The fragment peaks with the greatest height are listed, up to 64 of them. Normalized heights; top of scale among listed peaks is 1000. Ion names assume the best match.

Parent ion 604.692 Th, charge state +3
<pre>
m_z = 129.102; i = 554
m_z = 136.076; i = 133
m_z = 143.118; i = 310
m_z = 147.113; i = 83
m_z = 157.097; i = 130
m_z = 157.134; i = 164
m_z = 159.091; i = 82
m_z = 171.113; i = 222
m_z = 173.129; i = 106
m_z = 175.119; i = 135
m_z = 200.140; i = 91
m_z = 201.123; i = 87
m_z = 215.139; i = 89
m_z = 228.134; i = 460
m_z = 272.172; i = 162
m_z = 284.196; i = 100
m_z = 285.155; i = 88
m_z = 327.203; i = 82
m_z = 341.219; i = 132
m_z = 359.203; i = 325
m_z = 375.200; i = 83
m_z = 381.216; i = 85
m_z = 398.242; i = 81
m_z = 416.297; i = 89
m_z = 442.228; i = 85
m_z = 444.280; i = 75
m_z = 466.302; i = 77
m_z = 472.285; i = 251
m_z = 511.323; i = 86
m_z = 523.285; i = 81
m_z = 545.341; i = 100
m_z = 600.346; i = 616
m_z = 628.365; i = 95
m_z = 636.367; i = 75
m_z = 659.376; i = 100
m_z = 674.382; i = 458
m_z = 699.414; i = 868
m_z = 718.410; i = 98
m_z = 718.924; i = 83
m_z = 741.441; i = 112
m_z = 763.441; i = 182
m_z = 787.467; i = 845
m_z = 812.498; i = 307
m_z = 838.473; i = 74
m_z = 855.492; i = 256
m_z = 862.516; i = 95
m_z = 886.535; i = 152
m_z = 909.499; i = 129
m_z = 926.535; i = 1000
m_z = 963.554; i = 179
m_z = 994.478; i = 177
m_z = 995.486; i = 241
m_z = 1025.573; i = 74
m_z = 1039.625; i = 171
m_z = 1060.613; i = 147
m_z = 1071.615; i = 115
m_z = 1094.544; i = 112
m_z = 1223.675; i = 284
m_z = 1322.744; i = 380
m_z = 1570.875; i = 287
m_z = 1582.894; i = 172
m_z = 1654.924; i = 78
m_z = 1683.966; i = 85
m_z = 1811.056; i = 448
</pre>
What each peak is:
ion	m/z
y1-H2O	129.10
y1	147.11
y3-NH3++	200.14
AVL internal	284.20
GIN internal	285.16
INAV internal	398.24
y3	416.30
y4	545.34
b6	628.37
y5	674.38
b7	741.44
y6	787.47
b8-NH3	838.47
b8	855.49
y7	886.54
b9-NH3	909.50
b9	926.54
y9	1071.62
y14	1570.88
y15	1683.97
Peptide matches:
1. KLSLEGINAVLEELRK, 0.99
Calculated mass: 1811.0516 Da | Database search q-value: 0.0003 | Protein match: Vacuolar protein-sorting-associated protein 25 (NEMVEDRAFT_v1g161954, A7RRM9) | Species: Nematostella vectensis | Neutral mass: 1811.054 Da | Order not shown by the fragments: S3-G6, L14-R15

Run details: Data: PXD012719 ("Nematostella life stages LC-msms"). The material is from Nematostella vectensis. The sample was digested using trypsin. Data were collected on Q Exactive. The peak lists were processed by MaxQuant, which moves fragments of known charge to their 1+ m/z.